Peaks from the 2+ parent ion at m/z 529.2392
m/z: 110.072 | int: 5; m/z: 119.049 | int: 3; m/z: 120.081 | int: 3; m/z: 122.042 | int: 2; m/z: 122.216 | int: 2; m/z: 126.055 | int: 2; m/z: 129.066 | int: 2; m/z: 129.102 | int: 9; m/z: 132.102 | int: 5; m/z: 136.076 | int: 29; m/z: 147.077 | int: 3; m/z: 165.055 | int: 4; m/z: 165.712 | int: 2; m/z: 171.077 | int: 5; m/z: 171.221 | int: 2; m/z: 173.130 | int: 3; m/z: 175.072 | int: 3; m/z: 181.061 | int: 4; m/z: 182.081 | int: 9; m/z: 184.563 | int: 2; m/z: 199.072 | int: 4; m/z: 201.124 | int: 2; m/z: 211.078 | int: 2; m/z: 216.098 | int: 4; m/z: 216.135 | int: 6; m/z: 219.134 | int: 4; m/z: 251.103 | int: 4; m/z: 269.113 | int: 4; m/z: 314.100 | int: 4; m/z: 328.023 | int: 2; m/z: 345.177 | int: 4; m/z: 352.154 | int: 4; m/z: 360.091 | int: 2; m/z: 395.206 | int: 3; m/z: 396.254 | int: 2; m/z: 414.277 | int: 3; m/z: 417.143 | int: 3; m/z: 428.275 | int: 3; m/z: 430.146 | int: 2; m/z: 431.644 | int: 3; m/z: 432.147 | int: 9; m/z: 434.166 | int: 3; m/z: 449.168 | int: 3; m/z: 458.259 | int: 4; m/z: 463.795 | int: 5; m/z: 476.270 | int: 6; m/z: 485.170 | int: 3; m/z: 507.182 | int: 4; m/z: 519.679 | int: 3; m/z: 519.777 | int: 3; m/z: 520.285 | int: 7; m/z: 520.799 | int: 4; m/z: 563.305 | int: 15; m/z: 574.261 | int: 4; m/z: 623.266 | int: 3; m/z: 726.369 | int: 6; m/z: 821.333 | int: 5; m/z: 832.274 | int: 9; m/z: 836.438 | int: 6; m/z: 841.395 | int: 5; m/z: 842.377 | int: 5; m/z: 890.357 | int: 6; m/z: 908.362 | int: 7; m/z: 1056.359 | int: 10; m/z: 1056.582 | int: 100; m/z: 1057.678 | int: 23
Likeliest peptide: ESDYSKESL
Est. probability: 0.99
Mods: none | Chemical formula: C44H68N10O20 | Calculated mass: 1056.4611 Da | Mass error: +2.6 ppm | Intensity explained: 23% | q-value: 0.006 | Organism: Homo sapiens
Assigned peaks: 136.08 is imm Y, 563.31 is y5, 908.36 is b8-H2O, 726.37 is y6, 476.27 is y4, 132.10 is y1, 841.40 is y7, 821.33 is b7-H2O, 219.13 is y2, 345.18 is int(SKE), 199.07 is b2-H2O, 314.10 is b3-H2O, 458.26 is y4-H2O, 201.12 is y2-H2O

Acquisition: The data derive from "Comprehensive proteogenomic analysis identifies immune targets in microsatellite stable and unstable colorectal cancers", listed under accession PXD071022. The specimen is from Homo sapiens. Experimental condition: material: primary tumor tissue (colon); clinical group: colorectal adenocarcinoma; extract: HLA class I peptides (W6/32 immunoprecipitation). The workflow contained no protease digestion step. MS/MS acquired on Orbitrap Ascend.